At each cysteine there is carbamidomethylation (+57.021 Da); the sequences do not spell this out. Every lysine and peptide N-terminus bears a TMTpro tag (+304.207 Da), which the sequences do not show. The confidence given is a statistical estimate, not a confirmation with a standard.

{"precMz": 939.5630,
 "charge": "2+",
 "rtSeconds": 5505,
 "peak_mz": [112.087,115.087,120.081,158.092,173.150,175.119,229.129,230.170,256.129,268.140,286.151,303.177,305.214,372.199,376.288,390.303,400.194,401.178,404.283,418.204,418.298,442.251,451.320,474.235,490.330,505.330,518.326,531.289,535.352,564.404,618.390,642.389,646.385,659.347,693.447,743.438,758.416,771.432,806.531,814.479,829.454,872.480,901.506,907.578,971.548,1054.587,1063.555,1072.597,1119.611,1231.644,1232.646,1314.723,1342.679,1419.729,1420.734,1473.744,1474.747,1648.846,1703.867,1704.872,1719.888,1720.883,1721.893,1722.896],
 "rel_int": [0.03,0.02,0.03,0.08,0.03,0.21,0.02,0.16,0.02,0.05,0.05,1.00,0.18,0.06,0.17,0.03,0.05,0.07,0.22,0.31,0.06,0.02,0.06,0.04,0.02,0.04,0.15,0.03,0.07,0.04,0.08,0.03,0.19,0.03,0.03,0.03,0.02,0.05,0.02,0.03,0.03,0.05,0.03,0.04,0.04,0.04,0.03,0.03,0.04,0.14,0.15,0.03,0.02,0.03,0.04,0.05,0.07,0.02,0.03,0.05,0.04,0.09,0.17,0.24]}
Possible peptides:
* LSHETVTIELK, probability 90%
Modified residues: only the fixed ones
Formula: C72[13C]14H146N16[15N]4O25
Theoretical neutral mass: 1877.1119 Da
Error: -0.2 ppm
Matched intensity: 15%
Protein match: Small nuclear ribonucleoprotein Sm D1 (SNRPD1, P62314)
Protein positions: 10-20
Neutral mass: 1877.111 Da
Order not fixed by the main ion series: none
Peak assignments: 451.320: y1+, 564.404: y2+, 693.447: y3+, 806.531: y4+, 907.578: y5+, 418.298: b1+, 505.330: b2+, 642.389: b3+, 771.432: b4+, 872.480: b5+, 971.548: b6+, 1072.597: b7+, 1314.723: b9+, 1054.587: b7-H2O+, 390.303: a1+, 743.438: a4+, 305.214: whole tag

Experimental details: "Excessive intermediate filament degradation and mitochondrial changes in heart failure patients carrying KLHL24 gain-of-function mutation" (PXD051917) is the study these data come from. Organism: Homo sapiens. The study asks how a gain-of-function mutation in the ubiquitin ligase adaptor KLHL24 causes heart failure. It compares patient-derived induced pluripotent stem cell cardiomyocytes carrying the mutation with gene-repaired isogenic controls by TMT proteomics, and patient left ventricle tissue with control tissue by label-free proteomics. The protein sample was treated with trypsin for digestion. Which instrument and fragmentation? Orbitrap Exploris 480 and HCD.